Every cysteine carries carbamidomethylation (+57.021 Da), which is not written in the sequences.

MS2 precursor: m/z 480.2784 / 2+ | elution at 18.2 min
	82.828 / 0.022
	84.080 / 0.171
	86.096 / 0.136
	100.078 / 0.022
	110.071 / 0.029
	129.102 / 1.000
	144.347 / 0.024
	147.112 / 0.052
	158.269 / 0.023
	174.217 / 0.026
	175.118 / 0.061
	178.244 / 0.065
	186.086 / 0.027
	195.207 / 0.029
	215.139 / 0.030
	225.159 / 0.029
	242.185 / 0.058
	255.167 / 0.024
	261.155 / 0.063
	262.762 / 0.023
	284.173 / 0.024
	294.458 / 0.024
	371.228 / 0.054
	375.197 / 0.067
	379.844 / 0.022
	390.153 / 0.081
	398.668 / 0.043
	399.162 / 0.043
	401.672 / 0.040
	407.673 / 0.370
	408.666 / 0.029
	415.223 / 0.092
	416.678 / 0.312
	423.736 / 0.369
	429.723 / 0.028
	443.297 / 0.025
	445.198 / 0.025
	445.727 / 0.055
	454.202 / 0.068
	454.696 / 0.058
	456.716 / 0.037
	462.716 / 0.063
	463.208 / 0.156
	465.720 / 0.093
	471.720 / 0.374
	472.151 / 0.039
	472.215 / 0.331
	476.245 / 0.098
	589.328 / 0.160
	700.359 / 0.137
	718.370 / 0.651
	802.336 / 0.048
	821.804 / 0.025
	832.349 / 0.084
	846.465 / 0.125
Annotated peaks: 147.112 is y1 +K, 261.155 is y3 +GG, 375.197 is y4 +N, 476.245 is y5 +T, 589.328 is y6 +L, 718.370 is y7 +E, 846.465 is y8 +K, 423.736 is y8²⁺, 242.185 is b2 +IK, 371.228 is b3 +E, 129.102 is y1-H2O, 700.359 is y7-H2O, 415.223 is y8-NH3²⁺, 225.159 is b2-NH3, 84.080 is K-NH3 immonium, 86.096 is L/I immonium
Candidates, best first: {"IKELTNGGK": 0.99}
Modified residues: none; Molecular formula: C41H74N12O14; Mass error: -2.6 ppm; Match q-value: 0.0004

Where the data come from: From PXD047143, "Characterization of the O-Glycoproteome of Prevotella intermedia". The sample is from Prevotella intermedia ATCC 25611 = DSM 20706. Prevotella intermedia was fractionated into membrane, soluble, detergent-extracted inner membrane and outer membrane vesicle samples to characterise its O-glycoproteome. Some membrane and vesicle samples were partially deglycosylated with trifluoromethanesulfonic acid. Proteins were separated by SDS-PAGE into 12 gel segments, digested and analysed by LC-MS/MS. Experimental condition: strain: ATCC 25611. Digest: trypsin. MS instrument: Orbitrap Fusion Lumos.